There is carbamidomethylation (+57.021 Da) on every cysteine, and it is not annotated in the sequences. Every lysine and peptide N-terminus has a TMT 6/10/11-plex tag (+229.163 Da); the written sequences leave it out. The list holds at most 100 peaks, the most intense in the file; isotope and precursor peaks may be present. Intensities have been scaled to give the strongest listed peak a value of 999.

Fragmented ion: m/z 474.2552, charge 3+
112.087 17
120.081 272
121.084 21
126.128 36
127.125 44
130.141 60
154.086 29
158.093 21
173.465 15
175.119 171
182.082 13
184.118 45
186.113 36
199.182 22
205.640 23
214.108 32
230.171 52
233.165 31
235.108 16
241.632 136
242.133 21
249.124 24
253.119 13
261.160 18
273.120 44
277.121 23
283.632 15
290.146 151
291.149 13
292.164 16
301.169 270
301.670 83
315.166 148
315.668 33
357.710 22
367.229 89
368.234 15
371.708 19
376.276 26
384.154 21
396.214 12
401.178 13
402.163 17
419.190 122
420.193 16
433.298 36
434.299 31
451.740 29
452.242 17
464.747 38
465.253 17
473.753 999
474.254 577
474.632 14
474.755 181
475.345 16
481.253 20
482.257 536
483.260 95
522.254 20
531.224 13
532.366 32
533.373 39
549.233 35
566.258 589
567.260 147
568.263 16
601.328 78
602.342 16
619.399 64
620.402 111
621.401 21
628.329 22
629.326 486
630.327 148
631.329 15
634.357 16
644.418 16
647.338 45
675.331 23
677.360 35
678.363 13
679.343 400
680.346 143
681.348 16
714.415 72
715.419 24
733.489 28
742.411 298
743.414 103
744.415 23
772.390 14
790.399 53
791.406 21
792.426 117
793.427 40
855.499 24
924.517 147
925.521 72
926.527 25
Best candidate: HDFLIFEDR
Assignment confidence: 99%
Precursor error: +6.2 ppm
Share of listed intensity explained: 66%
Backbone bonds with an ion: 8 of 8
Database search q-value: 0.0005
Source protein: Uridine 5'-monophosphate synthase (CHLRE_01g048950v5, A0A2K3E7W9)
Taxon: Chlamydomonas reinhardtii
Observed mass: 1419.744 Da
Annotated peaks: 112.087 [immonium R-NH3], 120.081 [immonium F], 121.084 [immonium F iso1], 126.128 [reporter], 127.125 [reporter], 130.141 [reporter], 158.093 [y1-NH3], 175.119 [y1], 184.118 [b1^2], 230.171 [whole tag], 233.165 [FL-CO internal], 241.632 [b2^2], 242.133 [b2^2 iso1], 249.124 [FE-CO internal], 261.160 [FL internal], 273.120 [y2-NH3], 277.121 [FE internal], 283.632 [y4^2], 290.146 [y2], 291.149 [y2 iso1], 315.166 [b3^2], 315.668 [b3^2 iso1], 367.229 [b1], 368.234 [b1 iso1], 371.708 [b4^2], 401.178 [y3-H2O], 402.163 [y3-NH3], 419.190 [y3], 420.193 [y3 iso1], 474.254 [prec^3], 482.257 [b2], 483.260 [b2 iso1], 549.233 [y4-NH3], 566.258 [y4], 567.260 [y4 iso1], 568.263 [y4 iso2], 601.328 [a3], 629.326 [b3], 630.327 [b3 iso1], 631.329 [b3 iso2], 679.343 [y5], 680.346 [y5 iso1], 681.348 [y5 iso2], 714.415 [a4], 715.419 [a4 iso1], 742.411 [b4], 743.414 [b4 iso1], 744.415 [b4 iso2], 792.426 [y6], 793.427 [y6 iso1], 855.499 [b5]

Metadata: Derived from Chlamydomonas reinhardtii. Experimental condition: material: extracellular vesicles from culture medium. Digest: trypsin. Fragmentation was carried out by HCD, with Orbitrap Fusion as the instrument.